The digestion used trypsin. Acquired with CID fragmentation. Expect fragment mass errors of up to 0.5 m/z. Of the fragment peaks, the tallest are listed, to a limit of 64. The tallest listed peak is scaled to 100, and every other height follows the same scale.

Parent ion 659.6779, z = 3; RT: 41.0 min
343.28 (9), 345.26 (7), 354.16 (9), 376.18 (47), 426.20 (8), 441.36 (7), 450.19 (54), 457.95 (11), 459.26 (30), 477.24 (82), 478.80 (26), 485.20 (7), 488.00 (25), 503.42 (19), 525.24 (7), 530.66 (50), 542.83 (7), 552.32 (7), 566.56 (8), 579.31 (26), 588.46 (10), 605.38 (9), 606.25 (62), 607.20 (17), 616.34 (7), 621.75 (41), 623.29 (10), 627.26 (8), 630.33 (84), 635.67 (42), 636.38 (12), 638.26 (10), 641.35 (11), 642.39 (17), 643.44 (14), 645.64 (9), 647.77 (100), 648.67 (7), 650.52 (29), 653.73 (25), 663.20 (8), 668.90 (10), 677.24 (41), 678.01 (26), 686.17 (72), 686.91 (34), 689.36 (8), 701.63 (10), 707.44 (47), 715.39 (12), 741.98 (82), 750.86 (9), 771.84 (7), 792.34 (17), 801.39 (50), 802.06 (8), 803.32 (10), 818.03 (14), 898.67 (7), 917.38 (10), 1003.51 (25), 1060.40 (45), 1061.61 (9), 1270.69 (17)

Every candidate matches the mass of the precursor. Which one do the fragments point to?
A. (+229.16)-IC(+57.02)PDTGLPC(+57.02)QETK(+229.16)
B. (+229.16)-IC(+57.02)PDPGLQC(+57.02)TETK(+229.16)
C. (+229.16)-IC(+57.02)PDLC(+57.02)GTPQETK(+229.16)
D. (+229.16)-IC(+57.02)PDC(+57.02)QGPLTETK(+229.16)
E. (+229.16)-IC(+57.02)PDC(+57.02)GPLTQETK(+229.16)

Chosen: D ((+229.16)-IC(+57.02)PDC(+57.02)QGPLTETK(+229.16)). Counting the matched b and y ions gives 9 for A, 11 for B, 8 for C, 17 for D and 9 for E.

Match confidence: confident
Identified fragments: 343.28 (b1); 354.16 (y4^2); 376.18 (y1); 459.26 (y6^2); 477.24 (y2); 478.80 (y7-H2O^2); 485.20 (b2-H2O); 488.00 (y7^2); 503.42 (b2); 530.66 (b7^2); 542.83 (y8-H2O^2); 552.32 (y8^2); 579.31 (b8^2); 606.25 (y3); 607.20 (y3 M+1); 635.67 (b9^2); 653.73 (precursor-H2O^3); 677.24 (b10-H2O^2); 686.17 (b10^2); 707.44 (y4); 715.39 (b4); 741.98 (b11-H2O^2); 750.86 (b11^2); 792.34 (b12-H2O^2); 801.39 (b12^2); 803.32 (y5-NH3); 818.03 (y12^2); 917.38 (y6); 1003.51 (b6); 1060.40 (b7); 1270.69 (b9)